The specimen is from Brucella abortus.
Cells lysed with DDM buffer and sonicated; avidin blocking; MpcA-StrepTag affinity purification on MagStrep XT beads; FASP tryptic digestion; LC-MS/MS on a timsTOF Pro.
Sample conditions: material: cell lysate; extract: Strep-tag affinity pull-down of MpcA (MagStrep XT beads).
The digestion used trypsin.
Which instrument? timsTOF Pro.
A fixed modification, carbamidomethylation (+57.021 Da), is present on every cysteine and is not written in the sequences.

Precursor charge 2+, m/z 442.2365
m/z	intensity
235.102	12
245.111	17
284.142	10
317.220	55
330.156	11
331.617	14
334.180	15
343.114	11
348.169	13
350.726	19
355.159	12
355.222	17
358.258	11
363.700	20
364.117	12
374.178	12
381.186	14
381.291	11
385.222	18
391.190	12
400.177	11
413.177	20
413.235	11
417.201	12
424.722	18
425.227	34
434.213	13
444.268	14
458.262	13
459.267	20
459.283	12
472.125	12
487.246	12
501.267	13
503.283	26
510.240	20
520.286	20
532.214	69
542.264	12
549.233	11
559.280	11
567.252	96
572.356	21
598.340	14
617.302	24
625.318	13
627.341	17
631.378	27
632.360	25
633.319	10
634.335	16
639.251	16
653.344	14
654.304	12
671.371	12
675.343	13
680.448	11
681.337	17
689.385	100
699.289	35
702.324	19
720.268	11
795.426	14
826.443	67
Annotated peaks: 317.220 [y(3) +IGK] | 632.360 [y(6) +LSD] | 689.385 [y(7) +G] | 826.443 [y(8) +H] | 567.252 [b(6)] | 501.267 [y(5)-H2O] | 671.371 [y(7)-H2O] | 434.213 [b(5)-H2O]
Best hit: GHGLSDIGK
ID confidence: 98%
Lower-ranked matches: none in contention
Mods: none
Formula: C37H62N12O13
Share of listed intensity explained: 29%
Source protein: PcaL, 3-oxoadipate enol-lactone hydrolase (pcaL, Q578D5)
Species: Brucella abortus
Residues whose order the peaks leave open: L4-D6, I7-K9